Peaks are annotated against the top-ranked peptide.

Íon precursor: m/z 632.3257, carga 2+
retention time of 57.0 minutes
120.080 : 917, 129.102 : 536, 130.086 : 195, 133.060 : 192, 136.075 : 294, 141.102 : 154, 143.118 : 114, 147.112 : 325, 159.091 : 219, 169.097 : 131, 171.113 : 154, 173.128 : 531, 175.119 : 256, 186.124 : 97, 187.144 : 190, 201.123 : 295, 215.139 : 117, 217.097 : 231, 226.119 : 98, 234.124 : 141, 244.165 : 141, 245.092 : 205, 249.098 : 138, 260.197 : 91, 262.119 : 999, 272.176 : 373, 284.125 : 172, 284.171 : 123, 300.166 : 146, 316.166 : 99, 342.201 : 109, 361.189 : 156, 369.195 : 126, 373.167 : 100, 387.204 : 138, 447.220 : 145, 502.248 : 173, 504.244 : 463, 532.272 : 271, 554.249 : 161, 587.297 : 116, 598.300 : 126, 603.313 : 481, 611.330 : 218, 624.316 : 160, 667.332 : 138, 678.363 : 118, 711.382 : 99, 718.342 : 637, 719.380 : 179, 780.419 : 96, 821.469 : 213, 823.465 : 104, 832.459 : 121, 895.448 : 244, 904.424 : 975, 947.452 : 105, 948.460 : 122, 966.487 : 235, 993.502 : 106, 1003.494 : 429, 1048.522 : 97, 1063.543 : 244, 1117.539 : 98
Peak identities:
147.11	y1 +K
554.25	y4 +YED
667.33	y5 +L
780.42	y6 +I
895.45	y7 +D
966.49	y8 +A
1063.54	y9 +P
532.27	y9²⁺
201.12	b2 +SL
1117.54	b10
129.10	y1-H2O
130.09	y1-NH3
948.46	y8-H2O
173.13	a2
284.13	int PAD
136.08	immonium Y
Peptide matches:
1. SLPADILYEDK | 0.90
Mods: none | Monoisotopic mass: 1262.6394 Da | Mass error: -2.0 ppm | Matched intensity: 26% | Taxon: Zalophus californianus | Neutral mass: 1262.637 Da
Likely interfering peptide: FNVWDVGGQDK, 2+, precursor 632.80. Ions: b2 262.12, b3 361.19, y4 447.22, y5 504.24, y6 603.31, y7 718.34, y8 904.42, y9 1003.49

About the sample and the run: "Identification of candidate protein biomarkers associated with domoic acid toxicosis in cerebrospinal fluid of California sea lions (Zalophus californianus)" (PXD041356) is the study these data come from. The specimen is from Zalophus californianus. Sample conditions: material: cerebrospinal fluid; setting: stranded animals in rehabilitation, collected post-mortem. Cleavage enzyme: trypsin. Run on Orbitrap Fusion Lumos.